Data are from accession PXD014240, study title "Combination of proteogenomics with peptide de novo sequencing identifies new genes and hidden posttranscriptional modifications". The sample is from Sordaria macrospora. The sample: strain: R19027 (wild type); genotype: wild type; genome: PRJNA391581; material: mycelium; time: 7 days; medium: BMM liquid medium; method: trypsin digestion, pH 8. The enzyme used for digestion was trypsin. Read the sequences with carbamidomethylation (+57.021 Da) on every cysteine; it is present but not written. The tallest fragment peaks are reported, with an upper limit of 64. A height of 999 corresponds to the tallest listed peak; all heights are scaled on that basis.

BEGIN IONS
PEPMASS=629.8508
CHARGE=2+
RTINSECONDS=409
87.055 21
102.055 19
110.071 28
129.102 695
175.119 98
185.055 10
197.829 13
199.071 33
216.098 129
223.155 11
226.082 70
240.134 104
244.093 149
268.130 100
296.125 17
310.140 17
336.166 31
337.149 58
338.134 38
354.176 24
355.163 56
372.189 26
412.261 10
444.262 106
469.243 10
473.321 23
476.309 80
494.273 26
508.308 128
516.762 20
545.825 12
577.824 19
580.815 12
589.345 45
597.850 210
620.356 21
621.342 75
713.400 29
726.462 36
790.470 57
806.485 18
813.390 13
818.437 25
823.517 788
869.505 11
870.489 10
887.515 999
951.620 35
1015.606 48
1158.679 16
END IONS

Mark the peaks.
87.055 a(1), 102.055 immonium E, 175.119 y(1), 216.098 a(2), 226.082 b(2)-H2O, 244.093 b(2), 354.176 b(3)-H2O, 355.163 b(3)-NH3, 372.189 b(3), 412.261 y(8)-CH4SO²⁺, 444.262 y(8)²⁺, 469.243 b(4), 473.321 y(4), 476.309 y(9)-CH4SO²⁺, 508.308 y(9)²⁺, 597.850 precursor-CH4SO²⁺, 620.356 y(5), 621.342 precursor-NH3²⁺, 726.462 y(7)-CH4SO, 790.470 y(7), 823.517 y(8)-CH4SO, 870.489 y(8)-NH3, 887.515 y(8), 1015.606 y(9)

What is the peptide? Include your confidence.
NEKPGLM(+15.99)GLKR
Confidence: confident

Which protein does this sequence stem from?
Glutathione peroxidase (SMACR_06594, A0A8S8ZXK0), residues 175 to 185.

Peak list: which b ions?
b2, b3 and b4.